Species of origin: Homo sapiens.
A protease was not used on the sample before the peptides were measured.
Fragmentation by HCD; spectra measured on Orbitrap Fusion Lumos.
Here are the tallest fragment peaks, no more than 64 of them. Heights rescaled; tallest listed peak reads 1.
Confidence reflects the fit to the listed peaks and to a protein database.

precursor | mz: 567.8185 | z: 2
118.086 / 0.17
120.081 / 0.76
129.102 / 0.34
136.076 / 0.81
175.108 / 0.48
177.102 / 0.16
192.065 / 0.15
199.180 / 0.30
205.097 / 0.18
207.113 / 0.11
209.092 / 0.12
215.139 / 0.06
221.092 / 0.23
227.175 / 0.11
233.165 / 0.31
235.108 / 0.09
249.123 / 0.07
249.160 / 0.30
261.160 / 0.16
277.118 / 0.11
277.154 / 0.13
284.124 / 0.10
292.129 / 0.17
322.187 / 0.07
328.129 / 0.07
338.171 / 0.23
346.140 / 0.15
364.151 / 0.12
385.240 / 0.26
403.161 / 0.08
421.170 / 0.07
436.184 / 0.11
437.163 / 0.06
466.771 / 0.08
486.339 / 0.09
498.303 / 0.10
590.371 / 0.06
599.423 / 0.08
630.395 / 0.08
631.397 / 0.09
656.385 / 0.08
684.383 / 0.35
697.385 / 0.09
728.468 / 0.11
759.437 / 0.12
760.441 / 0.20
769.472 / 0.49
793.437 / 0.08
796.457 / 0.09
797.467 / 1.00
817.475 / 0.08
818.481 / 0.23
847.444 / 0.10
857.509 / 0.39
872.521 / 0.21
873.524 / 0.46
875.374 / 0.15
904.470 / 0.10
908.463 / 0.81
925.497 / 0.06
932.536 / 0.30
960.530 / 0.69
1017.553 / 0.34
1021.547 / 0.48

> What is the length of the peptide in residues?
9 residues long.

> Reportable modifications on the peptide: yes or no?
No modification to report.

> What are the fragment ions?
y1 +V (118.09); y2 +G (175.11); y3 +Y (338.17); y6 +RWI (793.44); y7 +D (908.46); y8 +L (1021.55); b2 +IL (227.18); b4 +DR (498.30); b5 +W (684.38); b6 +I (797.47); b7 +Y (960.53); b8 +G (1017.55); a2 (199.18); a5 (656.39); a6 (769.47); a7 (932.54); int YG (221.09); int IY-28 (249.16); int IY (277.15); Y immonium (136.08)

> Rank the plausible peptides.
- ILDRWIYGV | near certain, 99%

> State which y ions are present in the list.
y1, y2, y3, y6, y7 and y8.